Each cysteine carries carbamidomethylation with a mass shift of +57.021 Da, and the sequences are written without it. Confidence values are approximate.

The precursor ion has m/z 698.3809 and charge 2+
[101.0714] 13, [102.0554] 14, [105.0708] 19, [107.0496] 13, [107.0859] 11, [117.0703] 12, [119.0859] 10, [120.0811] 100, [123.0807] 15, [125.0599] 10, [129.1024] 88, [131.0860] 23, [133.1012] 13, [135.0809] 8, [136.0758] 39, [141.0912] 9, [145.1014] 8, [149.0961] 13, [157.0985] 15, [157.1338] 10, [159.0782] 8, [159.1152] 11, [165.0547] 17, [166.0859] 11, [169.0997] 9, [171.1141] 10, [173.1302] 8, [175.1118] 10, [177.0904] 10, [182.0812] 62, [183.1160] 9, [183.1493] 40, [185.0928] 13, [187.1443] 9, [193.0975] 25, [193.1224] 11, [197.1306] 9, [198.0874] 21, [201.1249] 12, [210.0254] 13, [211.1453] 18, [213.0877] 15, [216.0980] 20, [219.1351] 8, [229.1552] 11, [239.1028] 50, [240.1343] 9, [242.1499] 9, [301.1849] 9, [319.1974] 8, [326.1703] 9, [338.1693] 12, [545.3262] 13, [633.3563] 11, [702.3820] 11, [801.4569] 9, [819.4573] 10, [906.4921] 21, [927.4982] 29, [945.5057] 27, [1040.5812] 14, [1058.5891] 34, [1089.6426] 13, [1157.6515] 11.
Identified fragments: 120.08 = Imm-F; 136.08 = Imm-Y; 182.08 = y1; 239.10 = y2; 326.17 = int(PLD); 338.17 = y3; 702.38 = b6; 801.46 = b7; 927.50 = b9-H2O; 945.51 = b9; 1040.58 = b10-H2O; 1058.59 = b10; 1157.65 = b11
Peptide: KTFPLDVGSIVGY
Chance of being right: 99%
Calculated mass: 1394.7446 Da | Mass error: +1.9 ppm | Share of listed intensity explained: 36% | Bonds covered: 6 of 12 | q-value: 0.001 | From protein: Prolyl endopeptidase (PREP, P48147) | Location: 373-385 | Order not fixed by the main ion series: K1-D6, G8-S9

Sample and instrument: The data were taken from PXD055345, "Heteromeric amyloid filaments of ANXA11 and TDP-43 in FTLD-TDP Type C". The sample is from Homo sapiens. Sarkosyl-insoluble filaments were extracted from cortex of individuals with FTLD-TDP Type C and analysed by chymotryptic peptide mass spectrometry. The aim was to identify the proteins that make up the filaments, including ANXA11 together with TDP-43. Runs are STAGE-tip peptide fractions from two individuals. The sample: material: prefrontal cortex, sarkosyl-insoluble filament extract; clinical group: FTLD-TDP type C; extract: sarkosyl-insoluble, chymotrypsin digest; fraction: 3. Digestion was done with chymotrypsin. MS2 spectra: HCD, acquired on Q Exactive Plus.